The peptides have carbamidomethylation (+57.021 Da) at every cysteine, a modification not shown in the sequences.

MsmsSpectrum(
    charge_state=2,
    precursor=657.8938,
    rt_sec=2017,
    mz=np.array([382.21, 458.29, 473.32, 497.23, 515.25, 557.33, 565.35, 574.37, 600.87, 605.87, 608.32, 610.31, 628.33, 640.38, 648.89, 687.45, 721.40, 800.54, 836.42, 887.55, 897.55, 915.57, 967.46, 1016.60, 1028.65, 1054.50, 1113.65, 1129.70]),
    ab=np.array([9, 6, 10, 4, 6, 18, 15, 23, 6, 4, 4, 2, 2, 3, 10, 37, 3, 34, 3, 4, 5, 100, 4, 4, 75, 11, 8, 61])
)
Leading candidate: NATIDILTGLKR
Confidence: 99%
Precursor error: +4.8 ppm
Observed mass: 1313.773 Da
Explained peaks:
382.21 b4-H2O
458.29 y8 2+
473.32 y4
497.23 b5-H2O
515.25 b5
565.35 y10 2+
574.37 y5
600.87 y11 2+
628.33 b6
648.89 parent-H2O 2+
687.45 y6
800.54 y7
897.55 y8-H2O
915.57 y8
1028.65 y9
1129.70 y10

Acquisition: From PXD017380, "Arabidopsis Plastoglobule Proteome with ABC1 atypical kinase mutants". The sample comes from Arabidopsis thaliana. Recorded for this sample: strain: Col-0; time: 2.5 weeks growth; medium: soil, 16 hour photoperiod. The protease used was trypsin. Acquired on Q Exactive.